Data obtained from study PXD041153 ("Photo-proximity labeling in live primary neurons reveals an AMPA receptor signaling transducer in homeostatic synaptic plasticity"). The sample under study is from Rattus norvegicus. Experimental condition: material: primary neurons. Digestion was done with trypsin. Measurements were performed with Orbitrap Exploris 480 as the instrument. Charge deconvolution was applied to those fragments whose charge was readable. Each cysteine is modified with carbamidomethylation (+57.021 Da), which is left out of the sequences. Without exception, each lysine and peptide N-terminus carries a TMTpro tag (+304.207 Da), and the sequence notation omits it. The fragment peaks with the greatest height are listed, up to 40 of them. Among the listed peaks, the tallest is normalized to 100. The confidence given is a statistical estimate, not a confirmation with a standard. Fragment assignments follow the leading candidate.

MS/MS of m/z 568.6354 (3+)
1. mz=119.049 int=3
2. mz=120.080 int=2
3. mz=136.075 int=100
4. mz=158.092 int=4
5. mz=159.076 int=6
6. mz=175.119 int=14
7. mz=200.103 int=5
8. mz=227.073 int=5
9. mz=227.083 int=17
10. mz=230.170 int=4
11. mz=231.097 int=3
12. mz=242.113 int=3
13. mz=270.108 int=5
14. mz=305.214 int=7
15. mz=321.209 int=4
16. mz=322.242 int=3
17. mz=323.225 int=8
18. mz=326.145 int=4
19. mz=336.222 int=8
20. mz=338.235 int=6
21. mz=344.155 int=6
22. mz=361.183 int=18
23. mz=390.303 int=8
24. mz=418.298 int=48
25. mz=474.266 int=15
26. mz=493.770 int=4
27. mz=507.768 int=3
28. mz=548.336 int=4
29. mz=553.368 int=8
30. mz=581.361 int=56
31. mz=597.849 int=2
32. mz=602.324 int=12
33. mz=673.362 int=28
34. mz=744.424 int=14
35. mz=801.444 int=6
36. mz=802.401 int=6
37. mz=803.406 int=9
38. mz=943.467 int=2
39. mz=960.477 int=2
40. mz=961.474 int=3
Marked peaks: y1 +R at 175.119, y3 +GE at 361.183, y4 +I at 474.266, y5 +Q at 602.324, y6 +A at 673.362, y7 +E at 802.401, y9 +GT at 960.477, b1 +I at 418.298, b2 +Y at 581.361, b3 +Y at 744.424, b4 +G at 801.444, y1-17 at 158.092, y3-17 at 344.155, a1 at 390.303, a2 at 553.368, GT internal at 159.076, AQ internal at 200.103, TE internal at 231.097, imm. Y at 136.075, cleaved tag at 305.214
Interpretation: IYYGTEAQIGER, probability 99%
Modified residues: only the fixed ones; Chemical formula: C70[13C]7H119N17[15N]2O24; Calculated mass: 1702.8851 Da; Matched intensity: 79%; Protein: Protein-glutamine gamma-glutamyltransferase K (Tgm1, P23606); Stretches of unproven order: G10-E11